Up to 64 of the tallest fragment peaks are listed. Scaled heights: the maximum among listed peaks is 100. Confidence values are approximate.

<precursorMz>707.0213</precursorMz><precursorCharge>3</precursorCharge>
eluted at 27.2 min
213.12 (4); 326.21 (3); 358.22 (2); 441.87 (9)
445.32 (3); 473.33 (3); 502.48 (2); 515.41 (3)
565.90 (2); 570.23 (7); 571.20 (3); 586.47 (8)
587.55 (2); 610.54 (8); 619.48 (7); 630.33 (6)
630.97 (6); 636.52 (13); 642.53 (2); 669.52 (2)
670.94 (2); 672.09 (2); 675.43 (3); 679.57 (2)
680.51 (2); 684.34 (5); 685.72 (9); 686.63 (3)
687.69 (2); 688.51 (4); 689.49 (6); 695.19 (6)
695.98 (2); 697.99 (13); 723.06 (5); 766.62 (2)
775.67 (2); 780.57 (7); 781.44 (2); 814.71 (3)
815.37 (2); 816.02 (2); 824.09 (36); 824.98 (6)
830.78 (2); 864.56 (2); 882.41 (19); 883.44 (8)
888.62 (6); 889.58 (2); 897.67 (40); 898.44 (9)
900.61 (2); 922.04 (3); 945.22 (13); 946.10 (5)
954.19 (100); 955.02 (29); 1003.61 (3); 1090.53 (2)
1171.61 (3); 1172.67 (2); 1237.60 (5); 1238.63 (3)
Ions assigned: 570.23 y5; 684.34 y6; 882.41 y8; 441.87 y8^2; 515.41 y9^2; 723.06 y13^2; 780.57 y14^2; 897.67 y16^2; 954.19 y17^2; 636.52 y17^3; 1003.61 y18^2; 213.12 b2; 326.21 b3; 675.43 b6; 1090.53 b10; 1237.60 b11; 619.48 b11^2; 775.67 b14^2; 945.22 y17-H2O^2; 610.54 b11-H2O^2; 445.32 a4; 685.72 y12-H2O^2 or y12-NH3^2; 824.09 y15^2 or b15^2; 571.20 y5 13C; 883.44 y8 13C; 1238.63 b11 13C
Best hit: IVLFSDGKETM[Oxidation]PTNPDNPK
Reliability: near certain
Modified residues: oxidation on M11 | Theoretical neutral mass: 2118.0303 Da | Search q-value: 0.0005 | Stretches of unproven order: F4-S5, G7-T10, P12-T13, P15-K19

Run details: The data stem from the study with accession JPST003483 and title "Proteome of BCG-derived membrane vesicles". Taxon: Mycobacterium tuberculosis variant bovis BCG. Sample details: strain: BCG; material: membrane vesicles; extract: SDS-PAGE in-gel tryptic digest. The digestion used trypsin. The experiment used LTQ Orbitrap Velos Pro as its mass spectrometer. Fragment masses are of low resolution, good to about 0.5 m/z.